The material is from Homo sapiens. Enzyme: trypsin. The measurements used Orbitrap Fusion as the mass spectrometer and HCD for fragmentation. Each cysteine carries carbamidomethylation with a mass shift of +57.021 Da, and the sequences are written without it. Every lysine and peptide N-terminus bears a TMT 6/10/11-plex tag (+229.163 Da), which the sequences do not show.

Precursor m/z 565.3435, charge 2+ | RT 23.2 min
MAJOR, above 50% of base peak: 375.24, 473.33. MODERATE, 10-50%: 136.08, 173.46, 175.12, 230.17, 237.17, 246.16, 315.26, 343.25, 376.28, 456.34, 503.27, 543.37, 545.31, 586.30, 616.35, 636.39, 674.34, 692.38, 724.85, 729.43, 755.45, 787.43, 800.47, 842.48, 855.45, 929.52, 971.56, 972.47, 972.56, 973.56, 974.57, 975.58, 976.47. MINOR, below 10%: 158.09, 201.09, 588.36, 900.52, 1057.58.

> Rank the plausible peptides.
LLSPDSIR
Match probability: 0.99
Also possible: none in contention

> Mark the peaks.
375.24 y3; 755.45 b5; 175.12 y1; 230.17 intact tag; 842.48 b6; 787.43 y7; 543.37 b3; 343.25 b1; 674.34 y6; 315.26 a1; 456.34 b2; 158.09 y1-17

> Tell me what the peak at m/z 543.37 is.
At m/z 543.37: b3, corresponding to the first 3 residues (LLS), charge 1+.

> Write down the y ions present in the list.
y1, y3, y6 and y7.

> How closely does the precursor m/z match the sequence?
We calculate m/z 565.3426, so the error is +1.7 ppm.